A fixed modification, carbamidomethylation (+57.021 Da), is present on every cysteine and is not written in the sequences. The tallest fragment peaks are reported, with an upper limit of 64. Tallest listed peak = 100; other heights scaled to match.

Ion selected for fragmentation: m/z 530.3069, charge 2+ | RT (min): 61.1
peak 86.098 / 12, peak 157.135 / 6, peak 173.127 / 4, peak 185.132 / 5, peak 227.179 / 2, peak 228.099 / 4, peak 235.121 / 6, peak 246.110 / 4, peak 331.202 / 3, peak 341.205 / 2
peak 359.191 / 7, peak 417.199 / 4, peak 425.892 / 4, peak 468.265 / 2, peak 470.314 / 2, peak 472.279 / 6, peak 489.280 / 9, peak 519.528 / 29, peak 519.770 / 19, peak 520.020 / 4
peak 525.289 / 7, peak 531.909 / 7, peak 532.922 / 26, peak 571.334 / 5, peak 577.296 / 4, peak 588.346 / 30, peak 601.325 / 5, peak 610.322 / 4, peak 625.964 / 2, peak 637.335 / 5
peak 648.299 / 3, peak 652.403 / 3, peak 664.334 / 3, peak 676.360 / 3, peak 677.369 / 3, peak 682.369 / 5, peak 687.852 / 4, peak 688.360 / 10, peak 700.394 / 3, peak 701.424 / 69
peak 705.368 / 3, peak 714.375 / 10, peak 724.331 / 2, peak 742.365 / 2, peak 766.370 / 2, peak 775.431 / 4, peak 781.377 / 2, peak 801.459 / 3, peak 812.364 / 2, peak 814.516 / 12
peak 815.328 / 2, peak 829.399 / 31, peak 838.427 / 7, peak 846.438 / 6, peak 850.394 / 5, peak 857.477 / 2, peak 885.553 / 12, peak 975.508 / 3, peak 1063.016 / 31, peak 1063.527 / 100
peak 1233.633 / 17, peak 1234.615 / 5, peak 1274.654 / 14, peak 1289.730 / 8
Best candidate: SSAILVNISR
Confidence in the match: fairly confident, 90%
Chemical formula: C45H82N14O15
Calculated monoisotopic mass: 1058.6084 Da
Precursor mass error: -8.6 ppm
Explained intensity: 26%
Backbone bonds with an ion: 5 of 9
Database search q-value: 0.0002
Order not shown by the fragments: N7-R10
What each peak is: immonium L/I = 86.098, b3-H2O+ = 228.099, b3+ = 246.110, b4+ = 359.191, b5+ = 472.279, y4+ = 489.280, y5+ = 588.346, y6+ = 701.424, y7+ = 814.516, y8+ = 885.553

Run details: Sample from Pseudomonas fluorescens. Cultures grown 24 h in BHI broth, pelleted; whole-cell lysates urea-denatured, cysteines alkylated with iodoacetamide, trypsin digested; nanoLC-MS/MS on TripleTOF 6600 with information-dependent acquisition, ProteinPilot search against UniProt P. fluorescens. Digestion enzyme: trypsin. The mass spectrometer used for acquisition was TripleTOF 6600.